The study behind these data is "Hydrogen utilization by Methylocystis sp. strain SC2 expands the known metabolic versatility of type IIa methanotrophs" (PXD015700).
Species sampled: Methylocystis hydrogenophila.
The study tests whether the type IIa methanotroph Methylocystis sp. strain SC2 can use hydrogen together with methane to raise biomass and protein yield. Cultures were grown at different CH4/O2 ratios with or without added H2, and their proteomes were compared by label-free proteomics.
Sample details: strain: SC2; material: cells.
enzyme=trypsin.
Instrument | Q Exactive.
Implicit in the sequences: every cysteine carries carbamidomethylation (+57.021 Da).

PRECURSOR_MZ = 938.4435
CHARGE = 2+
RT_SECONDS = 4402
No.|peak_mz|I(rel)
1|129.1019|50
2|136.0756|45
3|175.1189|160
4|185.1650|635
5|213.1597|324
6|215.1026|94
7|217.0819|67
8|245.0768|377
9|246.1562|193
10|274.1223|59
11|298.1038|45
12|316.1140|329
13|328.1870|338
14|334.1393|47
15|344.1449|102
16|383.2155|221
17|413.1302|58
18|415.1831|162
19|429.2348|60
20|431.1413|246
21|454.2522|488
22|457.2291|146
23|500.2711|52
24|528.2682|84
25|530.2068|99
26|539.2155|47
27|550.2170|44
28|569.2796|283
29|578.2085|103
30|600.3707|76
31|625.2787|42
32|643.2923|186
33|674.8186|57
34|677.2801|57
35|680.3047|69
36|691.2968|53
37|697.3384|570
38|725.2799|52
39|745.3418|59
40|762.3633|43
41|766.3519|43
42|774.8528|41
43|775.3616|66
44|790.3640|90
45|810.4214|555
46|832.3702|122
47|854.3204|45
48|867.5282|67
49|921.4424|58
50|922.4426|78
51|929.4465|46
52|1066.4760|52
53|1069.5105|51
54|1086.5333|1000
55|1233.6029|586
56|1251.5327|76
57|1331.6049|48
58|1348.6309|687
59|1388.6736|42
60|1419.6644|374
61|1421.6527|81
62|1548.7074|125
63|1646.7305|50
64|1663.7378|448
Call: IVDEADFFEIQDAHAR (confident, 99%)
Formula: C83H122N22O28
Theoretical neutral mass: 1874.8799 Da
Error: -4.0 ppm
Cleavages seen: 13 of 15
Annotated peaks: 1086.53 y(9); 1348.63 y(11); 185.17 a(2); 1233.60 y(10); 697.34 y(6); 810.42 y(7); 454.25 y(4); 1663.74 y(14); 245.08 DE internal; 1419.66 y(12); 328.19 b(3); 316.11 DEA internal; 213.16 b(2); 569.28 y(5); 431.14 DEAD internal; 383.22 y(3); 246.16 y(2); 643.29 b(6); 415.18 VDEA internal; 175.12 y(1); 457.23 b(4); 1548.71 y(13); 832.37 y(14)^2+; 344.14 VDE internal; 215.10 VD internal; 790.36 b(7); 528.27 b(5); 922.44 y(8)-NH3; 680.30 y(6)-NH3; 217.08 DE-CO internal; 775.36 y(13)^2+ isotope; 429.23 a(4); 674.82 y(11)^2+; 500.27 a(5); 1066.48 b(9); 1069.51 y(9)-NH3; 1331.60 y(11)-NH3; 334.14 ADF internal; 539.22 DFFE internal; 929.45 precursor-H2O^2+; 298.10 DEA-H2O internal; 766.35 y(13)-NH3^2+; 762.36 a(7); 625.28 b(6)-H2O; 774.85 y(13)^2+